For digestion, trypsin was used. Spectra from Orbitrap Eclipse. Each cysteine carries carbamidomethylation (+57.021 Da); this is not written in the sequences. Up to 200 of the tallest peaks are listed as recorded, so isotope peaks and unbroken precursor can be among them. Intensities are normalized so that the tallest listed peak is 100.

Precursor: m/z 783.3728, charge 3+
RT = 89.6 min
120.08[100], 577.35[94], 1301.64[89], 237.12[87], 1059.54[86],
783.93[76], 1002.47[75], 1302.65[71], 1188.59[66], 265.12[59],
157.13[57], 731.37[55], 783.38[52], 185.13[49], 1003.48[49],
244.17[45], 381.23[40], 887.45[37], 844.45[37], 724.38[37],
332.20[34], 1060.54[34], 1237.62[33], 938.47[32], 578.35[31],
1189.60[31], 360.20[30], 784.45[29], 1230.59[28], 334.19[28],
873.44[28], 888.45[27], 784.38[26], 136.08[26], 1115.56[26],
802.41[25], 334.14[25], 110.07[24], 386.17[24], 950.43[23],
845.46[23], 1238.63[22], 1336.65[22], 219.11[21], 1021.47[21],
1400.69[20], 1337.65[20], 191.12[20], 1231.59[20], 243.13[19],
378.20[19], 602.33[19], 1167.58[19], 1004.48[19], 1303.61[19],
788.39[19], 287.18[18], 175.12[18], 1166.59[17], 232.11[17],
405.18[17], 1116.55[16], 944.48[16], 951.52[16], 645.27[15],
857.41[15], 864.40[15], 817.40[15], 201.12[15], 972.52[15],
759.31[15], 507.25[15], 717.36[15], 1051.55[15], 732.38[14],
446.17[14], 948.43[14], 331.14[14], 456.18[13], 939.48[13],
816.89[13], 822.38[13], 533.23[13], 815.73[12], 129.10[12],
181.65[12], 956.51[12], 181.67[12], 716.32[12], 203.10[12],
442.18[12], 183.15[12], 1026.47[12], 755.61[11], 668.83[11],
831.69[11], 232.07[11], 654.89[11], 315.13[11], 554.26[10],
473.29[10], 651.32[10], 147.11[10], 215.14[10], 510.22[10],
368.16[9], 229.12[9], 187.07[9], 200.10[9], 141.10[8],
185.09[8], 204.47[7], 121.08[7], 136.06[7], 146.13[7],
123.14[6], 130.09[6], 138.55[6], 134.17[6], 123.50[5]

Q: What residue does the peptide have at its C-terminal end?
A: The residue is lysine (K).

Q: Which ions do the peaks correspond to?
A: y1 147.11, y2 244.17, y3 381.23, y3^2 191.12, y5 577.35, y6 724.38, y7 887.45, y8 1002.47, y9 1115.56, y10 1230.59, y11 1301.64, y11^2 651.32, y12 1400.69, b2 185.13, b3 332.20, b7 717.36, b8 788.39, b9 948.43, y1-18 129.10, y1-17 130.09, y8-64 938.47, y9-64 1051.55, y10-64 1166.59, y11-64 1237.62, a2 157.13, internal DAQ 315.13, internal ACV 331.14, internal FAD 334.14, internal PVH 334.19, internal ADAQ 386.17, internal AFAD 405.18, internal CVAD 446.17, imm H 110.07, imm F 120.08, imm Y 136.08, imm F isotope 121.08, y5 isotope 578.35, y7 isotope 888.45, y8-64 isotope 939.48, y8 isotope 1003.48, y8 2nd isotope 1004.48, y10 isotope 1231.59, y11-64 isotope 1238.63, y11 isotope 1302.65

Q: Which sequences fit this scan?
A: LAFADAQACVADIDYM[Oxidation]PVHPK
Probability correct: 0.99